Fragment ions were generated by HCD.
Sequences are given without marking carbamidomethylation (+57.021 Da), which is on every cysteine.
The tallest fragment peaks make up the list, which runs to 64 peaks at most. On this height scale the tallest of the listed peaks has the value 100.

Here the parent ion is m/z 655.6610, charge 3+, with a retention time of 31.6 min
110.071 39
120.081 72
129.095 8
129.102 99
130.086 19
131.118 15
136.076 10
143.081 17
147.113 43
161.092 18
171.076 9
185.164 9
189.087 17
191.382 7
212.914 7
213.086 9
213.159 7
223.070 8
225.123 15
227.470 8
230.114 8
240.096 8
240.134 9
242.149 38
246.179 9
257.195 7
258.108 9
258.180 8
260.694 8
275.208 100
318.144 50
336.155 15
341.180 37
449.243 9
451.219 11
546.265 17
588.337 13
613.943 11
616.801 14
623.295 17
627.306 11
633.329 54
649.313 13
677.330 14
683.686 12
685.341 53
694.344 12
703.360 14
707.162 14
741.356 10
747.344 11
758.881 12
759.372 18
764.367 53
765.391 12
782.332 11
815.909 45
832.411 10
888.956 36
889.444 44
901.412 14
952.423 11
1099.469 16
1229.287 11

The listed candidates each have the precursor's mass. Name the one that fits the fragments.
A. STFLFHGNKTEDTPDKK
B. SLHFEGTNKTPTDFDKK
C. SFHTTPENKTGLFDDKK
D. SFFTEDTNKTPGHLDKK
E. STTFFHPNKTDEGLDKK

Option A.

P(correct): 0.99
What each peak is: 147.113 [y1], 275.208 [y2], 588.337 [y5], 703.360 [y6], 832.411 [y7], 616.801 [y11++], 685.341 [y12++], 758.881 [y13++], 888.956 [y15++], 189.087 [b2], 336.155 [b3], 449.243 [b4], 129.102 [y1-H2O], 130.086 [y1-NH3], 257.195 [y2-H2O], 258.180 [y2-NH3], 171.076 [b2-H2O], 318.144 [b3-H2O], 623.295 [b11-NH3++], 901.412 [b16-NH3++], 161.092 [a2], 213.086 [internal-PD], 341.180 [internal-PDK], 110.071 [imm(H)], 120.081 [imm(F)]